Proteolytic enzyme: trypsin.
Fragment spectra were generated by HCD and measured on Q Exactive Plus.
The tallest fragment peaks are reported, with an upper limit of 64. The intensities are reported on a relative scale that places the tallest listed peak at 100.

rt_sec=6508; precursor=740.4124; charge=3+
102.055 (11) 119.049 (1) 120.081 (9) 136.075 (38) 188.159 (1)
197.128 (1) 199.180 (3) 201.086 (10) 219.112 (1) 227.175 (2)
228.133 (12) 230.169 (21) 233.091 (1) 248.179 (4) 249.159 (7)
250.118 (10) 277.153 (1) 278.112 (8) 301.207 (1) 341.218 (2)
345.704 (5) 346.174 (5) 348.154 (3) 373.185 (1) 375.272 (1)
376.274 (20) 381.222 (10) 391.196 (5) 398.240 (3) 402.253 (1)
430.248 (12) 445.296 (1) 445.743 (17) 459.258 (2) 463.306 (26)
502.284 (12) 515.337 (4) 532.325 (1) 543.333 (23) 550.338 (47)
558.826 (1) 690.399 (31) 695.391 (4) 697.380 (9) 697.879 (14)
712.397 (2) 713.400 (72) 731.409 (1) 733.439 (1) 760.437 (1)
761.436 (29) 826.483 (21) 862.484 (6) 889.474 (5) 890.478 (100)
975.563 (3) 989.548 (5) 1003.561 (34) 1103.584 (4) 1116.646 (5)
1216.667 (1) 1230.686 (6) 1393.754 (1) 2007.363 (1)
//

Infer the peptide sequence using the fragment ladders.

Precursor m/z 740.4124, charge 3+, neutral mass 2218.215 Da.

y series, read from the C-terminus, beginning at water plus a proton (19.018):
y1 376.274: +357.256 = K(+229.16)
y2 463.306: +87.032 = S
y3 550.338: +87.032 = S
y4 713.400: +163.062 = Y
y5 826.483: +113.083 = L/I
y6 989.548: +163.065 = Y
y7 1103.584: +114.036 = N
y8 1216.667: +113.083 = L/I
Last y -> MH+ (whole peptide): 1002.56 = a gap, left open

b ladder from the N-terminus, baseline proton = 1.007:
b1 301.207: +300.200 = A with the terminal +229.16
b2 430.248: +129.041 = E
b3 543.333: +113.085 = L/I
b4 690.399: +147.066 = F
b5 761.436: +71.037 = A
b6 890.478: +129.042 = E
b7 1003.561: +113.083 = L/I
b8 1116.646: +113.085 = L/I
b9 1230.686: +114.040 = N
b10 1393.754: +163.068 = Y

Answer: the peptide is (tmt)-AEIFAEILNYIYSSK(tmt), with calculated mass 2218.229 Da. Note that the steps do not separate L from I.

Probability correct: 99%
Assigned peaks: 890.48 -> b6, 713.40 -> y4, 550.34 -> y3, 136.08 -> imm. Y, 1003.56 -> b7, 690.40 -> b4, 761.44 -> b5, 463.31 -> y2, 543.33 -> b3, 230.17 -> whole tag, 826.48 -> y5, 376.27 -> y1, 228.13 -> int. LN, 430.25 -> b2, 102.06 -> imm. E, 201.09 -> int. AE, 250.12 -> int. NY-CO, 120.08 -> imm. F, 278.11 -> int. NY, 249.16 -> int. YI-CO, 862.48 -> a6, 1230.69 -> b9, 1116.65 -> b8, 391.20 -> int. LNY, 989.55 -> y6, 1103.58 -> y7, 695.39 -> y4-H2O, 515.34 -> a3, 199.18 -> int. IL-CO, 348.15 -> int. FAE, 975.56 -> a7, 227.18 -> int. IL, 341.22 -> int. ILN, 532.33 -> y3-H2O, 277.15 -> int. YI, 301.21 -> b1, 219.11 -> int. FA, 1393.75 -> b10, 733.44 -> a5, 402.25 -> a2, 1216.67 -> y8, 445.30 -> y2-H2O